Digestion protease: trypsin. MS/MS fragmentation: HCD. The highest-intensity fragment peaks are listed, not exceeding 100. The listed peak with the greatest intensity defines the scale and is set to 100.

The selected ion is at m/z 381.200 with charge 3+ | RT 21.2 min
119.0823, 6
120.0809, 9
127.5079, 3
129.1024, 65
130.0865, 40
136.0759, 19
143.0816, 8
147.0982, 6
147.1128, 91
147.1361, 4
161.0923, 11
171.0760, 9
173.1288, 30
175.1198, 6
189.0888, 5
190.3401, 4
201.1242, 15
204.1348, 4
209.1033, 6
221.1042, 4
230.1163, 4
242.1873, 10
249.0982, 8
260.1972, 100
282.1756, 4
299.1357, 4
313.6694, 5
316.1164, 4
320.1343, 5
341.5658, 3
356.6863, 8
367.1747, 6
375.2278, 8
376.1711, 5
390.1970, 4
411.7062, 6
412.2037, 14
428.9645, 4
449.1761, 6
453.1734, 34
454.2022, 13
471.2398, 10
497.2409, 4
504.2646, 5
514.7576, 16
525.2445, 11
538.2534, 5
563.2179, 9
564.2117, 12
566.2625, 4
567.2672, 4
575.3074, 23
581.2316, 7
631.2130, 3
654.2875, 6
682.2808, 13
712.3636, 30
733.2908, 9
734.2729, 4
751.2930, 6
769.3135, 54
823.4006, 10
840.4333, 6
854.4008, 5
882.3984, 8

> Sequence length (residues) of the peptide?
10 residues in total.

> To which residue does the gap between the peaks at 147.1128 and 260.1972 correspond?
Between the peaks lies a gap of 113.0844, matching leucine or isoleucine (L/I), for which the residue mass is 113.0841.

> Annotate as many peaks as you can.
147.1128 -> y1 +K | 260.1972 -> y2 +I | 375.2278 -> y3 +D | 504.2646 -> y4 +E | 575.3074 -> y5 +A | 712.3636 -> y6 +H | 356.6863 -> y6^2 | 840.4333 -> y7 +Q | 471.2398 -> y8^2 +T | 514.7576 -> y9^2 +S | 201.1242 -> b2 +IS | 882.3984 -> b8 | 129.1024 -> y1-H2O | 130.0865 -> y1-NH3 | 242.1873 -> y2-H2O | 823.4006 -> y7-NH3 | 411.7062 -> y7-H2O^2 | 412.2037 -> y7-NH3^2 | 173.1288 -> a2 | 854.4008 -> a8 | 161.0923 -> int. ST-CO | 171.0760 -> int. ST-H2O | 189.0888 -> int. ST | 209.1033 -> int. HA | 230.1163 -> int. TQ | 316.1164 -> int. AED | 367.1747 -> int. TQH | 453.1734 -> int. HAED

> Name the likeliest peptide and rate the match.
ISTQHAEDIK 99%

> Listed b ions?
b2 and b8.

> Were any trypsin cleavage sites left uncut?
No missed sites.

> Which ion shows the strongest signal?
m/z 260.1972 is labelled y2, which refers to the last 2 residues (IK), charge 1+.